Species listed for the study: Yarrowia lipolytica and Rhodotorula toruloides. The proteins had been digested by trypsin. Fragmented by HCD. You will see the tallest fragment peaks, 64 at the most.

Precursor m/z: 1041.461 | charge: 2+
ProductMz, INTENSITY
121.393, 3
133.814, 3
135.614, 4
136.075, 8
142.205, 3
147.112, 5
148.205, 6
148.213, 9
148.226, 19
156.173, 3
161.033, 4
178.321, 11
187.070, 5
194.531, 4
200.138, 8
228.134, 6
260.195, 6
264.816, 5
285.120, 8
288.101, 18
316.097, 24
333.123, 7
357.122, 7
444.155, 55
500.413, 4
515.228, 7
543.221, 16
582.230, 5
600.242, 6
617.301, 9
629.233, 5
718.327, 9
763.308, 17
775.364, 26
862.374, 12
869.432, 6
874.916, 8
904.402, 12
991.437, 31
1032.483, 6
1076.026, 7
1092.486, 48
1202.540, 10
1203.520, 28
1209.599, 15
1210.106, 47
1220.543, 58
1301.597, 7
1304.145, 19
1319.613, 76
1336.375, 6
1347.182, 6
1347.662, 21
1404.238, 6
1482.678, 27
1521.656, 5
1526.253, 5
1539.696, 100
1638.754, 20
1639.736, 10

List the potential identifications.
SC(+125.05)QVGYVQTSEGTC(+125.05)ELK (confidence 0.99)

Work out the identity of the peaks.
147.11 is y1, 260.20 is y2, 617.30 is y4, 775.36 is y6, 904.40 is y7, 991.44 is y8, 1092.49 is y9, 1220.54 is y10, 1319.61 is y11, 1482.68 is y12, 1539.70 is y13, 1638.75 is y14, 316.10 is b2, 444.16 is b3, 543.22 is b4, 600.24 is b5, 763.31 is b6, 862.37 is b7, 1202.54 is y10-H2O, 1203.52 is y10-NH3, 1301.60 is y11-H2O, 874.92 is y15-H2O++, 582.23 is b5-H2O, 288.10 is a2, 515.23 is a4, 187.07 is int. EG, 200.14 is int. QV-CO, 228.13 is int. QV, 357.12 is int. C(+125.05)Q, 136.08 is immonium Y

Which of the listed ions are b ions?
b2, b3, b4, b5, b6 and b7.